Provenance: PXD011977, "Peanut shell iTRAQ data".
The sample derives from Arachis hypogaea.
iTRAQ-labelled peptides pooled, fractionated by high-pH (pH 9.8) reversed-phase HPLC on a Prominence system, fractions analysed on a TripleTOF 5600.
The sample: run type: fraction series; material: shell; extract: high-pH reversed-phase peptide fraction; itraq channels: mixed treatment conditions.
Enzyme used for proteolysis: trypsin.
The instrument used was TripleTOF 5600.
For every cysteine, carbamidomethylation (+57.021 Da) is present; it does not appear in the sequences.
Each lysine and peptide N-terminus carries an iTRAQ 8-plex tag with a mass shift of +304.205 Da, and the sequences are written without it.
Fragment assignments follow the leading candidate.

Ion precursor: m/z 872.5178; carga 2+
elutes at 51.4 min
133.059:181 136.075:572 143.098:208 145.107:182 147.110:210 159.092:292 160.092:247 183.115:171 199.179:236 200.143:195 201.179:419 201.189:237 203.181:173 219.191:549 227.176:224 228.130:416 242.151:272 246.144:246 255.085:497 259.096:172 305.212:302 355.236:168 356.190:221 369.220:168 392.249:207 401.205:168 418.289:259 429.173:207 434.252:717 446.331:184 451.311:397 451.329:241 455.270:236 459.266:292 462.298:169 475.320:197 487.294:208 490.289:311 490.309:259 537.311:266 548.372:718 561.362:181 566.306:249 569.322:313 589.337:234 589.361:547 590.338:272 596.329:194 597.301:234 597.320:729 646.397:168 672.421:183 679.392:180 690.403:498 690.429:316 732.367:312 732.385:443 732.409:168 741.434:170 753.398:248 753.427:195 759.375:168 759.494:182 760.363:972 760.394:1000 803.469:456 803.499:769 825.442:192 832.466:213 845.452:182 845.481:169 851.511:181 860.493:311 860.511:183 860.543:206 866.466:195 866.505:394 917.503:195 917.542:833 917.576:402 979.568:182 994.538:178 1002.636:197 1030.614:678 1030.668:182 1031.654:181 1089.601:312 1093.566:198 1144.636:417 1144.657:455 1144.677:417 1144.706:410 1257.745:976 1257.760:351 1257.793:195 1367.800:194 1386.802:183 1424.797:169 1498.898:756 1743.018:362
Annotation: 133.059 is y1 +N, 246.144 is y2 +L, 487.294 is y4 +QL, 490.289 is b2 +GQ, 589.361 is b3 +V, 690.403 is b4 +T, 803.499 is b5 +I, 860.511 is b6 +G, 917.542 is b7 +G, 1030.614 is b8 +I, 1144.657 is b9 +N, 1257.745 is b10 +I, 1498.898 is b12 +QL, 1367.800 is b11-18, 462.298 is a2, 561.362 is a3, 355.236 is int. IQL, 356.190 is int. NIQ, 305.212 is intact tag
Best hit: GQVTIGGINIQLLN 99%
Mods: only the fixed ones
Monoisotopic mass: 1743.0197 Da
Precursor mass error: +0.8 ppm
Taxon: Arachis hypogaea
Neutral mass: 1743.021 Da
Order not fixed by the main ion series: G1-Q2, Q11-L12